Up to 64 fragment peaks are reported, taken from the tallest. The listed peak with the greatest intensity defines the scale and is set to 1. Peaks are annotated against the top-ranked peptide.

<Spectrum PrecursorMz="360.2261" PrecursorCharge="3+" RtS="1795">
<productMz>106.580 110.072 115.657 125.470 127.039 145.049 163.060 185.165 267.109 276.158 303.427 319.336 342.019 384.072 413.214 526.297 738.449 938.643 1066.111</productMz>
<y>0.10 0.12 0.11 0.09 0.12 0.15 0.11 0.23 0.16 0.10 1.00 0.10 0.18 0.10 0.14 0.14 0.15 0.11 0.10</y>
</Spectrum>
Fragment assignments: 110.072 imm. H, 185.165 a2, 276.158 y2, 413.214 y3, 526.297 y4, 738.449 y6
Sequences that fit:
* IVQLVLHEK, 99%
Modified residues: none | Elemental formula: C50H87N13O13 | Precursor mass error: +1.7 ppm | Share of listed intensity explained: 26% | Bond coverage: 4 of 8 | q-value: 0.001 | Protein: Transmembrane protease serine 11E (TMPRSS11E, Q9UL52) | Species: Homo sapiens | Observed mass: 1077.656 Da

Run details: Sample organism: Homo sapiens. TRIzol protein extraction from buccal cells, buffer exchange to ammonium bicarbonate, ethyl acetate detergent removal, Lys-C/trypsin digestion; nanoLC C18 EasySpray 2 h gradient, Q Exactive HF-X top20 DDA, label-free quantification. Experimental condition: material: buccal epithelial cells; clinical group: healthy control. The protein sample was treated with trypsin for digestion. Acquisition details: instrument Q Exactive HF-X, fragmentation HCD.